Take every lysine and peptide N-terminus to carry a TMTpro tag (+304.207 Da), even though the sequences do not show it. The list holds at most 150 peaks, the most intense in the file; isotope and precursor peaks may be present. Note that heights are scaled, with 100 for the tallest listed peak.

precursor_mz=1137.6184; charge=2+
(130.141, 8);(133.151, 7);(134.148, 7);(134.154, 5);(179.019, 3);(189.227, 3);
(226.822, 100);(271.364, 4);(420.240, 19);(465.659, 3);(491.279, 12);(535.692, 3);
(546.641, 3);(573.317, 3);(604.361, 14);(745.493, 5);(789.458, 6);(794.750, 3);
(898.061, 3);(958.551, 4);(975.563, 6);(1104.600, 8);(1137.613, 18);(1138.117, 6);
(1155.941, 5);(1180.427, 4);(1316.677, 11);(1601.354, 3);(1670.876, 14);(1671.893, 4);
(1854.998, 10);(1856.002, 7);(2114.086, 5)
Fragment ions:
789.458  y6
975.563  y8 +SV
1104.600  y9 +E
1316.677  y11 +PD
1670.876  y15
1854.998  y17 +AI
420.240  b1 +N[+0.9840]
491.279  b2 +A
604.361  b3 +I
958.551  b7
1137.613  parent++
130.141  tag reporter
133.151  tag reporter
134.148  tag reporter
134.154  tag reporter
1138.117  parent++ M+1
1671.893  y15 M+1
1856.002  y17 M+1
Best hit: N[+0.9840]AIPSGIPDESVPLYLQR
ID confidence: very likely
Other possibilities: none found
Calculated monoisotopic mass: 2273.2228 Da
Precursor error: -0.2 ppm
Bonds covered: 7 of 17
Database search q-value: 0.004
Neutral mass: 2273.222 Da

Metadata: For digestion, trypsin was used. Instrument: Orbitrap Fusion Lumos.